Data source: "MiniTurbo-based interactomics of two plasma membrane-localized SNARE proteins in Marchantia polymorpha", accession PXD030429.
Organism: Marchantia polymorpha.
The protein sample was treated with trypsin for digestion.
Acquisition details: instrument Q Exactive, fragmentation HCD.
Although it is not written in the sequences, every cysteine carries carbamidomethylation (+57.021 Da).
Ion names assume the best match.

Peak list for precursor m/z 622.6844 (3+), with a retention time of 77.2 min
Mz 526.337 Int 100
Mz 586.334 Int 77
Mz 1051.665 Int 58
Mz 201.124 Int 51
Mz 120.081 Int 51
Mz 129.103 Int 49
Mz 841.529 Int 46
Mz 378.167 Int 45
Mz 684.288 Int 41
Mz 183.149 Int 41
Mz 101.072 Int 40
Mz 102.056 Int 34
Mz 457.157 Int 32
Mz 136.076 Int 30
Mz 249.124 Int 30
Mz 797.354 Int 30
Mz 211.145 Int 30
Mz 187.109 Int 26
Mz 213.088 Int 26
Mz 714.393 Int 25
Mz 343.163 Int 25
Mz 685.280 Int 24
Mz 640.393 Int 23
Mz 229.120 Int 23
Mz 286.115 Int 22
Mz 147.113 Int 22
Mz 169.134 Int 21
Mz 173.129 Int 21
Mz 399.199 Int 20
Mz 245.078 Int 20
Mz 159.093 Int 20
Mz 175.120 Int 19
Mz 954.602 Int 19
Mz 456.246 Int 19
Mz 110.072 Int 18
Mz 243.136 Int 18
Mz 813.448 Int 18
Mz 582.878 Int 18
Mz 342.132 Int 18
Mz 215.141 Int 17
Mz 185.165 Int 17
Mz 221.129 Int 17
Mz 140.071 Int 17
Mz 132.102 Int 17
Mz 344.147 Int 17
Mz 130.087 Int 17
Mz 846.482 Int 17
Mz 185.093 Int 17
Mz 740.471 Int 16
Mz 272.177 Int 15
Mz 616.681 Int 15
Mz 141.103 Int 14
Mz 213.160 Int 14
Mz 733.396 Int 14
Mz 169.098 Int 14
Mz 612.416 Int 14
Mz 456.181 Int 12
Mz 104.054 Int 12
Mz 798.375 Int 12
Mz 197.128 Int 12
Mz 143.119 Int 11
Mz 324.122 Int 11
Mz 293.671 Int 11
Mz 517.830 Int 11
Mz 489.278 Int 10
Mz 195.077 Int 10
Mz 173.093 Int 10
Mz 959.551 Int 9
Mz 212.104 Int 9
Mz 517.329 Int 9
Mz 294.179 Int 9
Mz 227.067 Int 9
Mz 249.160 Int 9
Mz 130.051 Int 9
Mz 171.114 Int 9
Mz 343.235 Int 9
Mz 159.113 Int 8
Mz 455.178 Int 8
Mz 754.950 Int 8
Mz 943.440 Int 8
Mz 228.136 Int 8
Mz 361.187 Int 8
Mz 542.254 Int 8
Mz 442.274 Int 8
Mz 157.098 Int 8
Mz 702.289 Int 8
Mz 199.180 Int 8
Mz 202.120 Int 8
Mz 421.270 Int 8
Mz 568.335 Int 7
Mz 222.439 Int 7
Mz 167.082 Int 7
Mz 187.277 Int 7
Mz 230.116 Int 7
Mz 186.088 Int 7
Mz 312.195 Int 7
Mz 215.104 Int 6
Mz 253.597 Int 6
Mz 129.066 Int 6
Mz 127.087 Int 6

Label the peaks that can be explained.
y1 147.113, y3 343.235, y5 612.416, y6 740.471, y7 841.529, y7^2 421.270, y8 954.602, y9 1051.665, y9^2 526.337, y10^2 582.878, y11^2 640.393, b2 230.116, b6 702.289, y1-H2O 129.103, y1-NH3 130.087, y9-H2O^2 517.329, y9-NH3^2 517.830, b2-H2O 212.104, b2-NH3 213.088, b3-NH3 342.132, b4-H2O 456.181, b4-NH3 457.157, b6-H2O 684.288, a1 101.072, a2 202.120, parent-H2O^3 616.681, int(PLT) 312.195, int(DID) 344.147, imm(E) 102.056

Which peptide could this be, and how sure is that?
QTEDIDIPLTQIRPVK
Match confidence: 99%

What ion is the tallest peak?
Identity of m/z 526.337: y9^2 - the last 9 residues (PLTQIRPVK), charge 2+.

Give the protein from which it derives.
F-ATPase gamma subunit (Mp_5g19870, A0AAF6BK76), residues 121 to 136 (other genes whose proteins hold it: 1).

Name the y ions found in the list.
y1, y3, y5, y6, y7, y8, y9, y10 and y11.

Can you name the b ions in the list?
b2 and b6.